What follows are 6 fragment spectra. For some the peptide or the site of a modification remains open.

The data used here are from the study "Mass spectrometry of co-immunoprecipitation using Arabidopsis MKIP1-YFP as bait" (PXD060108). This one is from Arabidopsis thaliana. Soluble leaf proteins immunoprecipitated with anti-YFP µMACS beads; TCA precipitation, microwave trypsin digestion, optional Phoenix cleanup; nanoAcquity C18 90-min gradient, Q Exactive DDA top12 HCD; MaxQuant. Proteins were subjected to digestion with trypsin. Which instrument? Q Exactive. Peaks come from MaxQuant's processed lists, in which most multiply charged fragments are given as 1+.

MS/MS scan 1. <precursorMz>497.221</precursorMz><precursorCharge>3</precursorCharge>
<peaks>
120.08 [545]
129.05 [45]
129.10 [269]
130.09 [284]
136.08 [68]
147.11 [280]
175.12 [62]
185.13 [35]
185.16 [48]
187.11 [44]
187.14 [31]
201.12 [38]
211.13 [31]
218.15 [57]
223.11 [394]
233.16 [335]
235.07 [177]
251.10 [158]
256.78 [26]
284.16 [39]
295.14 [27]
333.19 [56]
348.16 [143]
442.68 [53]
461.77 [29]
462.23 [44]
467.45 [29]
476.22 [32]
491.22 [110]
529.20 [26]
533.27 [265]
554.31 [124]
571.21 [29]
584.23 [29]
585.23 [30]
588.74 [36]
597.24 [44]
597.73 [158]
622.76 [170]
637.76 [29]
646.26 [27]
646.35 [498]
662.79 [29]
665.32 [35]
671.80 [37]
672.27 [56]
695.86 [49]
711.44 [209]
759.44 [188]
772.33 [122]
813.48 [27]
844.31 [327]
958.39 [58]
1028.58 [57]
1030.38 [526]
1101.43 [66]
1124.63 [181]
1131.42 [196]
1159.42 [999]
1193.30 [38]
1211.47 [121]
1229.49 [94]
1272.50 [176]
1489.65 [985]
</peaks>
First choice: FLQGSGTDADELAK and a calcium ion in place of two protons (+37.947 Da), position not fixed by the fragments
Confidence: 90%
Measured neutral mass: 1488.641 Da
Peak assignments:
ion	m/z
y1 +K	147.11
y2 +A	218.15
y11	1101.43
y12 +Q	1229.49
y13++ +L	671.80
b5	533.27
b8 +GTD[+37.9469]	844.31
b10 +AD	1030.38
b11 +E	1159.42
b12 +L	1272.50
y1-H2O	129.10
y1-NH3	130.09
y2-NH3	201.12
y13-H2O++	662.79
a2	233.16
a11	1131.42
parent-H2O+++	491.22
parent	1489.65
int LA	185.13
immonium F	120.08

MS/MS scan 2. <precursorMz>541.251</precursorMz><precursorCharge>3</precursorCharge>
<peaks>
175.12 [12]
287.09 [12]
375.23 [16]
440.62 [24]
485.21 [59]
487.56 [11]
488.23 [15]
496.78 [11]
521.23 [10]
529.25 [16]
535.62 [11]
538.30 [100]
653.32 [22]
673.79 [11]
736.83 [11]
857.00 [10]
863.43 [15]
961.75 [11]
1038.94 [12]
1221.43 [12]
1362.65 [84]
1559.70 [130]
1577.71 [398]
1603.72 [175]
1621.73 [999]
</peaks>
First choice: SGDELTSLKDYVTR + a calcium ion in place of two protons (+37.947 Da) (site open)
Confidence: 40%
Measured neutral mass: 1620.731 Da
Peak assignments:
ion	m/z
y1 +R	175.12
y3 +VT	375.23
y4 +Y	538.30
y5 +D	653.32
y11	1362.65
b9++	485.21
b12++ +DYV	673.79
parent	1621.73

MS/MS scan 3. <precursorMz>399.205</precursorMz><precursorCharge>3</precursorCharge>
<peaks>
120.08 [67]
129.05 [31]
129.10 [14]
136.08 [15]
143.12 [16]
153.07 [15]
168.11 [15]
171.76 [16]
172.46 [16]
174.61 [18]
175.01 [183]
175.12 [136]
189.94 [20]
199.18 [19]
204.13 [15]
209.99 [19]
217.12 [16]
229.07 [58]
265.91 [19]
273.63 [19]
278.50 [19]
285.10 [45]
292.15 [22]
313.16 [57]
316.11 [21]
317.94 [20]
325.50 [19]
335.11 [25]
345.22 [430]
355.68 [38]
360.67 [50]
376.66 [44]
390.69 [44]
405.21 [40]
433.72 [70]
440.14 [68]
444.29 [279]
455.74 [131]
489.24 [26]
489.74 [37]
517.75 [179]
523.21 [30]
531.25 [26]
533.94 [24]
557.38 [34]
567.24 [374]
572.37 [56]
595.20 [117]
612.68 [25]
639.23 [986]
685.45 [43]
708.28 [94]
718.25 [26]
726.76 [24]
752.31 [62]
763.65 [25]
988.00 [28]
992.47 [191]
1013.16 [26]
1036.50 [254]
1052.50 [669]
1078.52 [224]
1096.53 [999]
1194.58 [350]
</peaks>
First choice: VGETVDLVGLR with a calcium ion in place of two protons (+37.947 Da); the site is not settled
Confidence: 90%
Measured neutral mass: 1194.593 Da
Peak assignments:
ion	m/z
y1 +R	175.12
y3 +GL	345.22
y4 +V	444.29
y5 +L	557.38
y6++ +D[+37.9469]	355.68
y7++ +V	405.21
y8++ +T	455.74
y10 +GE	1096.53
b6	639.23
b7 +L	752.31
y10-H2O	1078.52
a2	129.10

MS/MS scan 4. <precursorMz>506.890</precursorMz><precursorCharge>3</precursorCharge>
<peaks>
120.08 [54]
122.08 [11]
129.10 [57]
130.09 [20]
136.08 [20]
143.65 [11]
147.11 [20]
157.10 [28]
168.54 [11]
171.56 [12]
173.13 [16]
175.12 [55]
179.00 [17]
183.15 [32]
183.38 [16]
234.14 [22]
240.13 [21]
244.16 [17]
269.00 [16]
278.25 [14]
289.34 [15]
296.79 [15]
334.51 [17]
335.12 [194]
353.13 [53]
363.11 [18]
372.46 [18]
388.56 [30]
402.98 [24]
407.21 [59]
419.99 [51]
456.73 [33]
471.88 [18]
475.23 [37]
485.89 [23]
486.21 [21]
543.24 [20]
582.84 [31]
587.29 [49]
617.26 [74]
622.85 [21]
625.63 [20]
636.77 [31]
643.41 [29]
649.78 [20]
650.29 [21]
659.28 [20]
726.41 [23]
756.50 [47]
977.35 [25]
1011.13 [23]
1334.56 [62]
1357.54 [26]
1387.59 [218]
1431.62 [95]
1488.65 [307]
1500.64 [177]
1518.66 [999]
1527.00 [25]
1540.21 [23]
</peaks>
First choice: SPTGEVIFGGETMR with a calcium ion in place of two protons (+37.947 Da) (unlocalised)
Confidence: 40%
Measured neutral mass: 1517.648 Da
Peak assignments:
ion	m/z
y1 +R	175.12
y3 +TM	407.21
y6 +GGE	650.29
y11++	617.26
y12 +T	1334.56
y13 +P	1431.62
a2	157.10
parent	1518.66
immonium F	120.08

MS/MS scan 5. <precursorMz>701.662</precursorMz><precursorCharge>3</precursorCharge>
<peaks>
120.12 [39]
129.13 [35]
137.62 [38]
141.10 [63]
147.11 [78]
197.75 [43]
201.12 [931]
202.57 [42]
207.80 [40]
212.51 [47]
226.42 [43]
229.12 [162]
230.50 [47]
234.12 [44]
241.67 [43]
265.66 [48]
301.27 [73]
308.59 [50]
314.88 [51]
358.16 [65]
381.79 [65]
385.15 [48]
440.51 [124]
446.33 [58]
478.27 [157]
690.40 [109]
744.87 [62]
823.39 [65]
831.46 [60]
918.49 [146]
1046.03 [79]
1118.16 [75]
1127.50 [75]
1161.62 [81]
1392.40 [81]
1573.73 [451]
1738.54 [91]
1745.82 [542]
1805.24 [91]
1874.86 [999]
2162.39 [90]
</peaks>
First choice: DIETAGFQEGDEVSLETLK + a sodium ion in place of a proton (+21.982 Da) (site open)
Confidence: 35%
Measured neutral mass: 2101.964 Da
Peak assignments:
ion	m/z
y1 +K	147.11
y6	690.40
y14	1573.73
y16 +TA	1745.82
y17 +E	1874.86
b2 +DI	229.12
b3 +E	358.16
a2	201.12

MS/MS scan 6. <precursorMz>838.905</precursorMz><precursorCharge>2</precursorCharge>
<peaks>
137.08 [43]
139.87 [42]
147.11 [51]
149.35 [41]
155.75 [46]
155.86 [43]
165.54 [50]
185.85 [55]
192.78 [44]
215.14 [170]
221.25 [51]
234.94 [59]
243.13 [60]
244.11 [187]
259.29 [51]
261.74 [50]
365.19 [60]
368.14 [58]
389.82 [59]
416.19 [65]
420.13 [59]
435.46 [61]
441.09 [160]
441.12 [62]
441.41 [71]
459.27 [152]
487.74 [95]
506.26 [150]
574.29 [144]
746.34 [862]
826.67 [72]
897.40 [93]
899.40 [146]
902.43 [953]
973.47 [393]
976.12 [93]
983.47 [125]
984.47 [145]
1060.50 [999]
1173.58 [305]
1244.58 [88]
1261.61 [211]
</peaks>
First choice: GWATSLSAGVGDDGINR picked at isotope +1
Confidence: 99%
Chemical formula: C70H110N22O26 | Measured neutral mass: 1675.795 Da (M+1 peak)
Peak assignments:
ion	m/z
y4	459.27
y5 +D	574.29
y7 +GD	746.34
y9 +GV	902.43
y10 +A	973.47
y11 +S	1060.50
y12 +L	1173.58
b2 +GW	244.11
b4 +AT	416.19